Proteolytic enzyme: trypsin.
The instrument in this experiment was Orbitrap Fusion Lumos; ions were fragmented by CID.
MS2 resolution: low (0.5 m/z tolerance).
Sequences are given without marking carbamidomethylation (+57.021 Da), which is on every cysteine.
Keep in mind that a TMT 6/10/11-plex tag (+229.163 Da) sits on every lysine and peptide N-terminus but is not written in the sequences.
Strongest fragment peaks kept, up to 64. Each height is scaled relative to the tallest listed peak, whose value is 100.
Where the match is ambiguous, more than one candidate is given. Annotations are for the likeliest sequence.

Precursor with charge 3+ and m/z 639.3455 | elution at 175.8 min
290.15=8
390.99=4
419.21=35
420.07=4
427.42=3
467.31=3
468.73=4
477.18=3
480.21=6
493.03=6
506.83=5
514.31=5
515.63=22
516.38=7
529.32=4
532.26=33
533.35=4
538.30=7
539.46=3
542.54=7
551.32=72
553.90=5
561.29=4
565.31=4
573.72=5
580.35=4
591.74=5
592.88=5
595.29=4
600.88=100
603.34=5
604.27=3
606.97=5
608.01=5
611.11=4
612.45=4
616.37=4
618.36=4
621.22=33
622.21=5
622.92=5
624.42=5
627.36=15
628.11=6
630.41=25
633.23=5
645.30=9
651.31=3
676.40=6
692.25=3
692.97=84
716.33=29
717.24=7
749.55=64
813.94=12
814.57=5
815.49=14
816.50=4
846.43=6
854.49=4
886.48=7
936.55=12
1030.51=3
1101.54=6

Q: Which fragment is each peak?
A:
290.15,y(2)
419.21,y(3)
532.26,y(4)
645.30,y(5)
716.33,y(6)
815.49,y(7)
886.48,y(8)
480.21,b(8) 2+
1030.51,b(9)
515.63,b(9) 2+
1101.54,b(10)
551.32,b(10) 2+
692.97,b(13) 2+
749.55,b(14) 2+
813.94,b(15) 2+
600.88,y(11) 2+ or b(11) 2+
627.36,y(5)-H2O or b(12)-H2O 2+
420.07,y(3) iso1
533.35,y(4) iso1
717.24,y(6) iso1

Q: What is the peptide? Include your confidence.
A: TALGSGQDAAVALLEDR
How sure: firm

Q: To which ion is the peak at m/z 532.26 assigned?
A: m/z 532.26 is y(4): the last 4 residues (LEDR), charge 1+.